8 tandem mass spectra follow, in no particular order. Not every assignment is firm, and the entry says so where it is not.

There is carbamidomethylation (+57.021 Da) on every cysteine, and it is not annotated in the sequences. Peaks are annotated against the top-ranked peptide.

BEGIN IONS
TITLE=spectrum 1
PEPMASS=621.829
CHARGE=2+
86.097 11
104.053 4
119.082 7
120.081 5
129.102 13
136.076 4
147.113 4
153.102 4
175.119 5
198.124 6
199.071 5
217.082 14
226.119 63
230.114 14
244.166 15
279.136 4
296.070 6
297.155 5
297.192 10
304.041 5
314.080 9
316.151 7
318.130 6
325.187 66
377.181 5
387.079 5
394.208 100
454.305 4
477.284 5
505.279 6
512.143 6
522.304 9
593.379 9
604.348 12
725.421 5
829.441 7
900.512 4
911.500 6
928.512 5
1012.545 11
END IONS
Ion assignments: imm(L/I) = 86.10, y1-H2O = 129.10, y1 = 147.11, b2 = 230.11, y2 = 244.17, y4 = 454.31, y7 = 725.42, y8 = 911.50, y9 = 1012.55
Match: TQTWEAAPIPK via the M+1 peak
Certainty: 90%
Elemental formula: C57H88N14O17
Precursor neutral mass: 1241.643 Da (M+1 peak)

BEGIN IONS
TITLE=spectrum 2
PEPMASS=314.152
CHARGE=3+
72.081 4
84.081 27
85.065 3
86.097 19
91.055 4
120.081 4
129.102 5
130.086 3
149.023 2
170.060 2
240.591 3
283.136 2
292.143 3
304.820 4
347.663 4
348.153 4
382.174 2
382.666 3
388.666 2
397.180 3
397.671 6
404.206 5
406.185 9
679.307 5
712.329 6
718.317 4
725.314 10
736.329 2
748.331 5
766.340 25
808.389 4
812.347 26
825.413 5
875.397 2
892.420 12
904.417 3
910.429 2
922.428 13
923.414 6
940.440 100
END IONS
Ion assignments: imm(K-NH3) = 84.08, b6++ = 348.15, y7-H2O++ = 397.67, y3 = 406.19, y6 = 725.31, b7-H2O = 748.33, b7 = 766.34, y7 = 812.35, prec = 940.44
Match: KSHAE(-18.01)CAR
Certainty: 80%
Precursor neutral mass: 939.434 Da

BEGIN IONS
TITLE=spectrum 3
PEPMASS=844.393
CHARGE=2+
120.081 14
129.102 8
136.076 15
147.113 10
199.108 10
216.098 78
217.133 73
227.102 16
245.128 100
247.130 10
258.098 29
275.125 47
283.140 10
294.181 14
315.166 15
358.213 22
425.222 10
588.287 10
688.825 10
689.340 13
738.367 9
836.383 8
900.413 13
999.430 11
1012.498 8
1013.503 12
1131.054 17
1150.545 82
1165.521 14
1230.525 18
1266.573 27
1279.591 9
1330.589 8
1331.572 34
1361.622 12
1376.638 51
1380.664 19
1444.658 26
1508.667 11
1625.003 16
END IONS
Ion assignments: imm(F) = 120.08, y1-H2O = 129.10, imm(Y) = 136.08, y1 = 147.11, a2 = 217.13, b2 = 245.13, y2 = 294.18, b3 = 358.21, y3 = 425.22, y4 = 588.29, b6 = 689.34, y9-CH4SO = 1165.52, y10-CH4SO = 1266.57, y10 = 1330.59
Match: PFITTEYM(+15.99)TYMFK
Certainty: 99%
Elemental formula: C80H114N14O22S2
Precursor neutral mass: 1686.771 Da

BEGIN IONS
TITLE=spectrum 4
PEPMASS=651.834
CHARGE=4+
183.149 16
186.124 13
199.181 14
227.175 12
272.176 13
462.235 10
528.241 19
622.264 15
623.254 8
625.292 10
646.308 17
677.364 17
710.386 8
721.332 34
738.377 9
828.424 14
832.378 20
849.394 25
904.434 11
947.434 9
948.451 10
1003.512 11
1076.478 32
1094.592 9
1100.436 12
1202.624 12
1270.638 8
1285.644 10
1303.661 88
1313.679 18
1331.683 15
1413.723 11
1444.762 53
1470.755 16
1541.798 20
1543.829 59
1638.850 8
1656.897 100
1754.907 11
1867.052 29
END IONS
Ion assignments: y3 = 462.24, y4 = 622.26, b6 = 646.31, y5 = 721.33, b16++ = 828.42, y6-NH3 = 832.38, y6 = 849.39, y7 = 948.45, b13 = 1413.72, b14 = 1470.76, b15 = 1541.80, b17 = 1754.91
Match: AEGKPYDKPNIVTGANVQVCWEK via the M+1 peak
Certainty: 90%
Elemental formula: C115H179N31O36S
Protein match: Glutamate decarboxylase 2 (GAD2, Q42472)
Position in protein: 146-168
Precursor neutral mass: 2603.307 Da (M+1 peak)

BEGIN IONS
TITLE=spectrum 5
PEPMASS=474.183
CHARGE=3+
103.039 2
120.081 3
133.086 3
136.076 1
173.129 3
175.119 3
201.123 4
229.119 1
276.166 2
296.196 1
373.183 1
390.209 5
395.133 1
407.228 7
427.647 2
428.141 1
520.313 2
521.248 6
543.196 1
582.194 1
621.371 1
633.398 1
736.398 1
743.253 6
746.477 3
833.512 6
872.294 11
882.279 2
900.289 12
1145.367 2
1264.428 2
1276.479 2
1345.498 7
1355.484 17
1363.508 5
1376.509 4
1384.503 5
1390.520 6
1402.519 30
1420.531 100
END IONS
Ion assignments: imm(F) = 120.08, imm(Y) = 136.08, y1 = 175.12, y2 = 276.17, y3-NH3 = 373.18, y3 = 390.21, y4 = 521.25, a7 = 872.29, b7-H2O = 882.28, b7 = 900.29, b9 = 1145.37, y9 = 1276.48, y10-H2O = 1345.50, y10 = 1363.51, prec = 1420.53
Match: GSFYFMEMNTR with a calcium ion in place of two protons (+37.947 Da); the site is not settled
Certainty: 90%
Precursor neutral mass: 1419.527 Da

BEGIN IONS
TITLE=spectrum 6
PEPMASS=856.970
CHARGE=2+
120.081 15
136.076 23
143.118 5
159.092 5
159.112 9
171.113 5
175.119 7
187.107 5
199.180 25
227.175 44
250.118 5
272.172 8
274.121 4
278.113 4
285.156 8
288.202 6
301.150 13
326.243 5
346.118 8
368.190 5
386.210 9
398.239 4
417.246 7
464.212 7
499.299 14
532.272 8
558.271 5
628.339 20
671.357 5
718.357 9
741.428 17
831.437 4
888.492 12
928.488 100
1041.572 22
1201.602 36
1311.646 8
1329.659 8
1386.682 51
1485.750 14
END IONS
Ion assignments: imm(W) = 159.09, y1 = 175.12, a2 = 199.18, b2 = 227.18, int. CL = 274.12, int. VGQ = 285.16, y2 = 288.20, b3 = 326.24, int. GQC = 346.12, int. LVGQ = 398.24, y3 = 417.25, y4 = 532.27, b6 = 671.36, y5 = 718.36, y6 = 831.44, y7 = 928.49, y8 = 1041.57, y9 = 1201.60, y10-H2O = 1311.65, y10 = 1329.66, y11 = 1386.68, y12 = 1485.75
Match: LLVGQCLPLWDELR via the M+1 peak
Certainty: 90%
Elemental formula: C78H126N20O21S
Precursor neutral mass: 1711.925 Da (M+1 peak)

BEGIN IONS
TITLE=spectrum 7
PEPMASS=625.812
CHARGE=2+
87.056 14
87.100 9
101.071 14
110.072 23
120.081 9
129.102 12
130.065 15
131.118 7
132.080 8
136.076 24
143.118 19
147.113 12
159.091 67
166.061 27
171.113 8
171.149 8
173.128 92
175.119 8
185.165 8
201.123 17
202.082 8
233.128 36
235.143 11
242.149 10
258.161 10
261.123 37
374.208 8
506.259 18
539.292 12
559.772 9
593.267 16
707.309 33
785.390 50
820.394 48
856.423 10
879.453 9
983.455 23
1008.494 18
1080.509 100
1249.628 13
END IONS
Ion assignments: imm(N) = 87.06, imm(Y) = 136.08, a2 = 143.12, b2 = 171.11, y1 = 175.12, int. IPY = 374.21, y5 = 593.27, y6 = 707.31, y7 = 820.39, y8 = 983.46, y9 = 1080.51
Match: GIPYLNTYD(-18.01)GR
Certainty: 70%
Could also be: GIPYLNT(-18.01)YDGR 15%
The doubt is over which residue is modified.
Precursor neutral mass: 1249.609 Da

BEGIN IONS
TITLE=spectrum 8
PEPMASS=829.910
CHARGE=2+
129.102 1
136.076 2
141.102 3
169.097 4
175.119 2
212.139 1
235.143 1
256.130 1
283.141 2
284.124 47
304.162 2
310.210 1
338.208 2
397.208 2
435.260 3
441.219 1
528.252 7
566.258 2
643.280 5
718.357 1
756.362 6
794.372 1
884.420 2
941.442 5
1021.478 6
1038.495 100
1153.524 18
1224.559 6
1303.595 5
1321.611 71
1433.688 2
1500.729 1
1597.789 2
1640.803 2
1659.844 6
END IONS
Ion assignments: imm(Y) = 136.08, y1 = 175.12
Match: MFGSGGYEVGSKRQR
Certainty: 30%
Precursor neutral mass: 1657.805 Da

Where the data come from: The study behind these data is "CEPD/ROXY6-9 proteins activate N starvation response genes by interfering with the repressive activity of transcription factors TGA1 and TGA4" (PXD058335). Species of origin: Arabidopsis thaliana. The enzyme used for digestion was trypsin. MS used: Q Exactive HF. Multiply charged fragments may be listed at their singly charged m/z, since the data were charge-deconvoluted.